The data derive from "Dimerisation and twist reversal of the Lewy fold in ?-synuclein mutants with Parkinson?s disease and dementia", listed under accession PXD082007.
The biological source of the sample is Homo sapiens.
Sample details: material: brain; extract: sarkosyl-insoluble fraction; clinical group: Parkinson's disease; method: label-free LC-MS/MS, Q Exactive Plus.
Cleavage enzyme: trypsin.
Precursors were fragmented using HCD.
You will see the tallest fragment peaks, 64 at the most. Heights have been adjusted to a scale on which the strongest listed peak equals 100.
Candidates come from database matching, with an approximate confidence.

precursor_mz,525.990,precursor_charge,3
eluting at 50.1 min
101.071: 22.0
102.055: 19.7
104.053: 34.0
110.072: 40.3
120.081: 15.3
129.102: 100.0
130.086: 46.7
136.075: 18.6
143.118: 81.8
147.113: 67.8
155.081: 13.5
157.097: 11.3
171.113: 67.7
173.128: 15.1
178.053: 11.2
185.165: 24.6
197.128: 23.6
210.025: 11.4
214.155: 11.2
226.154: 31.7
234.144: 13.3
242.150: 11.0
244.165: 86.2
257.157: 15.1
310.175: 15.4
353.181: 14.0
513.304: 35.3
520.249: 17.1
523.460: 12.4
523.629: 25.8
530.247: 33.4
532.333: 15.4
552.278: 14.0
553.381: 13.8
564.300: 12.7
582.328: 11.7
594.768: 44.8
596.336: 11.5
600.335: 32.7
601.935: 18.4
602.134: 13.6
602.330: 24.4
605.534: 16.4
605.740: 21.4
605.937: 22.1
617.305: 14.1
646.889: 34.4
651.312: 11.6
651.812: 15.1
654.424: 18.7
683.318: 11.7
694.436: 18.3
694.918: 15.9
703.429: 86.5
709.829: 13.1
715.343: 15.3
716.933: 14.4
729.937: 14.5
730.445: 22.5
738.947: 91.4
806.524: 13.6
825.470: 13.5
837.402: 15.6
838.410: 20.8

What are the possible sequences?
VAIIRTPPKSPATPK
ID confidence: 99%

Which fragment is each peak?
[(129.102, "y1-H2O"), (130.086, "y1-NH3"), (143.118, "a2"), (147.113, "y1"), (171.113, "b2"), (226.154, "y2-H2O"), (244.165, "y2"), (257.157, "y5(2+)"), (513.304, "y5"), (532.333, "b10(2+)"), (553.381, "b5"), (582.328, "y6-H2O"), (600.335, "y6"), (646.889, "y12(2+)"), (654.424, "b6"), (694.918, "y13-NH3(2+)"), (703.429, "y13(2+)"), (729.937, "y14-H2O(2+)"), (730.445, "y14-H2O(2+) iso1"), (738.947, "y14(2+)")]

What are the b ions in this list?
b2, b5, b6 and b10.

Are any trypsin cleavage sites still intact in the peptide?
2 (after R5 and K9).

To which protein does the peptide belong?
Microtubule-associated protein 2 (MAP2, P11137), residues 1644 to 1658.

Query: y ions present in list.
y1, y2, y5, y6, y12, y13 and y14.